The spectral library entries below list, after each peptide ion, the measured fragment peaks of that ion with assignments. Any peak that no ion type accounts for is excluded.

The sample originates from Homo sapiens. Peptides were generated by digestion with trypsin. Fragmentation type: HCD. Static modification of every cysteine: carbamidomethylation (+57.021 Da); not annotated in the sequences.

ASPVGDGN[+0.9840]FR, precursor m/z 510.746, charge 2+
120.082/57 immonium F, 129.103/55 int VG-CO, 131.082/73 a2, 157.098/16 int VG, 159.077/78 b2,
167.083/16 int SP-H2O, 169.135/509 int PV-CO, 175.120/82 y1, 185.093/24 int SP, 197.130/212 int PV,
238.120/67 b3-H2O, 254.152/17 int PVG, 256.131/24 b3, 305.162/16 y2-NH3, 322.189/607 y2,
327.206/24 a4, 355.196/15 b4, 369.180/20 int PVGD, 419.208/12 y3-H2O, 422.702/13 y8-H2O 2+,
431.709/983 y8 2+, 475.227/57 y9 2+, 494.237/135 y4, 501.738/14 precursor-H2O 2+, 541.229/128 int PVGDGN[+0.9840],
609.268/69 y5, 666.288/999 y6, 765.356/450 y7, 862.411/258 y8
Assignment confidence: confident

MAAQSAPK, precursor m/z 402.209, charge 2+
101.071/99 immonium Q, 104.053/939 immonium M, 115.087/58 int AA-CO, 129.102/456 y1-H2O, 130.086/244 y1-NH3,
131.081/117 int SA-CO, 143.081/61 int AA, 147.113/452 y1, 159.077/102 int SA, 175.090/999 a2,
200.103/169 int AQ, 203.085/541 b2, 226.155/191 y2-H2O, 244.166/906 y2, 269.125/88 int AQS-H2O,
271.140/79 int AAQ, 274.123/88 b3, 287.136/80 int AQS, 315.202/150 y3, 358.172/56 int AAQS,
393.698/140 precursor-NH3 2+, 513.266/110 y5-NH3, 530.293/133 y5, 601.331/920 y6, 672.368/920 y7
Assignment confidence: confident